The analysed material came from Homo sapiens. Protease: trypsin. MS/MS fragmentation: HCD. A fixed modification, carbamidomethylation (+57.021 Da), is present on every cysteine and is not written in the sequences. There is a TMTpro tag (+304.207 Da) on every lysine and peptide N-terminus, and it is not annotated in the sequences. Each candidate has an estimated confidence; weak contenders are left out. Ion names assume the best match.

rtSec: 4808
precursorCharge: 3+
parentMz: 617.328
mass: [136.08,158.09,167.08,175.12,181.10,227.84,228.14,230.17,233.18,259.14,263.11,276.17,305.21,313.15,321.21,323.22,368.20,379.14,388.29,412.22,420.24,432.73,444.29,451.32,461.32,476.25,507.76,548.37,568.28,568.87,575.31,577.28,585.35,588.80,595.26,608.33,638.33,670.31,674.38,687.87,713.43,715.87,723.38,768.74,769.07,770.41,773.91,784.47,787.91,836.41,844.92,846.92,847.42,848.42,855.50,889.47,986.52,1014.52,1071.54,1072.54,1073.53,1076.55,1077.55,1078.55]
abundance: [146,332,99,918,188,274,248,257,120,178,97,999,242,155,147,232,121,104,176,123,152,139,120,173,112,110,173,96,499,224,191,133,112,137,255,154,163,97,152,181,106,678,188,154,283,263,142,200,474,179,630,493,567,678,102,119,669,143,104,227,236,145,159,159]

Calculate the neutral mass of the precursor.
1848.962 Da; that is (m/z − 1.00728) times 3.

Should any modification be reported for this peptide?
Modifications to report: none.

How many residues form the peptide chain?
14 residues long.

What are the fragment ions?
m/z 175.12: y(1)
m/z 276.17: y(2)
m/z 476.25: y(4)
m/z 575.31: y(5)
m/z 674.38: y(6)
m/z 889.47: y(8)
m/z 986.52: y(9)
m/z 715.87: y(13)²⁺
m/z 420.24: b(1)
m/z 432.73: b(5)²⁺
m/z 588.80: b(8)²⁺
m/z 638.33: b(9)²⁺
m/z 687.87: b(10)²⁺
m/z 723.38: b(11)²⁺
m/z 787.91: b(12)²⁺
m/z 158.09: y(1)-NH3
m/z 259.14: y(2)-NH3
m/z 847.42: b(5)-NH3
m/z 313.15: int PSQ
m/z 412.22: int PSQV
m/z 305.21: tag ion

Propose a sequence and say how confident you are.
  DNSSRPSQVVAETR (prob. 99%)

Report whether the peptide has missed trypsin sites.
It has none.